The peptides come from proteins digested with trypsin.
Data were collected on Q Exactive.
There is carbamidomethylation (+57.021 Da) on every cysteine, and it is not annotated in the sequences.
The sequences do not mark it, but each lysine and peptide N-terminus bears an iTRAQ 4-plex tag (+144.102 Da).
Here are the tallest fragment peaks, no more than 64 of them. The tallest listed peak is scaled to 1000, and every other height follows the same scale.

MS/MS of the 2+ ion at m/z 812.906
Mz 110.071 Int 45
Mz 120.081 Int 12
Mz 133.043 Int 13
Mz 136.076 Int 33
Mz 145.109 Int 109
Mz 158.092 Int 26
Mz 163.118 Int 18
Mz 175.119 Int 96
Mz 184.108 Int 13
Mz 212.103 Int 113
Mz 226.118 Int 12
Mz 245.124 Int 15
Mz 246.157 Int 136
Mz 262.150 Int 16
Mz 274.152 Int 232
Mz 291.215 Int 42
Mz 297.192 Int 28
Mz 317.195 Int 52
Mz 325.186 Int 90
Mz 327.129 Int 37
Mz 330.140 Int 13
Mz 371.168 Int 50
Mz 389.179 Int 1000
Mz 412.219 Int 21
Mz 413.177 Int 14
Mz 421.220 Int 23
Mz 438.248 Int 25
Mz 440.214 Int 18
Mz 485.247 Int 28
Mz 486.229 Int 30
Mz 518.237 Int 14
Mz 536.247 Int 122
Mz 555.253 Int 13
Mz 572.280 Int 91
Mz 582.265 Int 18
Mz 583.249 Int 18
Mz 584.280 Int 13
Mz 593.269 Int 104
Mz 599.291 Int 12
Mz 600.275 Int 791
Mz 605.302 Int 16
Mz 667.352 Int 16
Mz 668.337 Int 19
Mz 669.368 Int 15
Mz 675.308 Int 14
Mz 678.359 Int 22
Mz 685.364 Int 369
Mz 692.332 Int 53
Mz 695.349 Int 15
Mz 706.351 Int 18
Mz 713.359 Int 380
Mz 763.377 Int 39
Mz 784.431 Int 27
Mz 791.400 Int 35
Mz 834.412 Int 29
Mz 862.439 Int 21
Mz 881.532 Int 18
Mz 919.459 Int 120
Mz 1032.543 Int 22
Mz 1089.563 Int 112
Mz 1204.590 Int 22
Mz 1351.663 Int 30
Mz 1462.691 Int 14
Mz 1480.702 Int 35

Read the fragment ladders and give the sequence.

The precursor, m/z 812.906 with charge state 2+, has neutral mass 1623.797 Da.

y ions: C-terminus first, starting mass water plus a proton (19.018):
y1 175.119: +156.101 = R
y2 262.150: +87.031 = S
y(n) 605.302: +343.152 = an unresolved gap
y(n) 692.332: +87.030 = S
y(n) 791.400: +99.068 = V
y(n) 862.439: +71.039 = A
y(n) 919.459: +57.020 = G
y(n) 1032.543: +113.084 = L/I
y(n) 1089.563: +57.020 = G
y(n) 1204.590: +115.027 = D
y(n) 1351.663: +147.073 = F
Last y ion to whole peptide (MH+): 273.14 = E with the terminal +144.10

b ladder, starting at 1.007 for a proton, read from the N-terminus:
b1 274.152: +273.145 = E with the terminal +144.10
b2 421.220: +147.068 = F
b3 536.247: +115.027 = D
b4 593.269: +57.022 = G
b5 706.351: +113.082 = L/I
b6 763.377: +57.026 = G
b7 834.412: +71.035 = A

Sequence with mass gaps: EFDGLGAVS[343.152 Da]SR. I and L are not distinguished.

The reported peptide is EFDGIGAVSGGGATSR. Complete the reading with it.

343.152 = GGGAT (calculated 343.149)
Total: 1623.797 Da calculated, 1623.797 Da from the precursor.

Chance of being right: 99%
Identified fragments:
120.081  imm. F
145.109  cleaved tag
158.092  y1-NH3
175.119  y1
245.124  y2-NH3
246.157  a1
262.150  y2
274.152  b1
421.220  b2
518.237  b3-H2O
536.247  b3
593.269  b4
605.302  y7
675.308  y8-NH3
678.359  a5
692.332  y8
706.351  b5
763.377  b6
791.400  y9
834.412  b7
862.439  y10
919.459  y11
1032.543  y12
1089.563  y13
1204.590  y14
1351.663  y15